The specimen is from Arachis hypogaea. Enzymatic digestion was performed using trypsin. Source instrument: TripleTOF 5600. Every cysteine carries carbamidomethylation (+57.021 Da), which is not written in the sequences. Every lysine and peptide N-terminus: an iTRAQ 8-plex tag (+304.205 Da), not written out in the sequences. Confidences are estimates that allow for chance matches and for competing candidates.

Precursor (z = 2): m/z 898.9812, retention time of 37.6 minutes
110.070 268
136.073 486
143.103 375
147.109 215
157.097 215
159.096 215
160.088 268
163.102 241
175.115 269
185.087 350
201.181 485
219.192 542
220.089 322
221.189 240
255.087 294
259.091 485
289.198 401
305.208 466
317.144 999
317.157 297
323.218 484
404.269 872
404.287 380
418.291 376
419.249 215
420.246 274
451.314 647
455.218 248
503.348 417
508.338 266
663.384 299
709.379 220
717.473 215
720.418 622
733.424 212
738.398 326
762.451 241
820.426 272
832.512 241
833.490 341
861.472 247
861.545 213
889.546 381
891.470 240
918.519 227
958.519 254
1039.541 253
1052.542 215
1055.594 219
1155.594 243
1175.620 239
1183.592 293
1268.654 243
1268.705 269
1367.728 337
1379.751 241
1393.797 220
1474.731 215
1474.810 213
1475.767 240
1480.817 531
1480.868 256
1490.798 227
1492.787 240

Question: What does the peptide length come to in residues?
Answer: It has 14 residues.

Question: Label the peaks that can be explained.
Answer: 220.089 (y(2)); 317.144 (y(3)); 404.287 (b(1)); 503.348 (b(2)); 717.473 (b(4)); 832.512 (b(5)); 889.546 (b(6)); 1268.654 (b(9)); 1367.728 (b(10)); 1480.817 (b(11)); 136.073 (Y immonium)

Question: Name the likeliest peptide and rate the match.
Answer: VVTIDGYTDVLPSN, very high

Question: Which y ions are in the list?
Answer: y2 and y3.

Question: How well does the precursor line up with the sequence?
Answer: Calculation gives m/z 898.9828, hence an error of -1.8 ppm.

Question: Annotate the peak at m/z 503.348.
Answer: m/z 503.348 is labelled b(2), which refers to the first 2 residues (VV), charge 1+.